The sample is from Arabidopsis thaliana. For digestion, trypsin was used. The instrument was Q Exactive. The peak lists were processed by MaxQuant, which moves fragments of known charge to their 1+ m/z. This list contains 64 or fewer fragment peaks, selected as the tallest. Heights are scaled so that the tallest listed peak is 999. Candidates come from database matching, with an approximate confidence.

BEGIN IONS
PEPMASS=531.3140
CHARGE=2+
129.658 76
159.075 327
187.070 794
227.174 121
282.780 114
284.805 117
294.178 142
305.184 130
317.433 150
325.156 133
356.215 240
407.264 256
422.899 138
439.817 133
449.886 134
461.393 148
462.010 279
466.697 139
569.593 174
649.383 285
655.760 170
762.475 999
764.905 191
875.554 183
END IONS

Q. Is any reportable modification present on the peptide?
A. No, nothing to report.

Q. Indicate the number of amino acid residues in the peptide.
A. 9 amino acid residues.

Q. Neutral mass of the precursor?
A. The m/z less the proton mass (1.00728), all multiplied by 2, is 1060.613 Da.

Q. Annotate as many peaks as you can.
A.
* 294.18 = y2 +FK
* 407.26 = y3 +L
* 649.38 = y5 +EL
* 762.48 = y6 +I
* 875.55 = y7 +L
* 187.07 = b2 +DA
* 159.08 = a2
* 227.17 = int LI
* 356.22 = int LIE

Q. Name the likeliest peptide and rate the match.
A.
  DALIELLFK - high, 99%

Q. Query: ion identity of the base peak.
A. m/z 762.475: y6, the last 6 residues (IELLFK), charge 1+.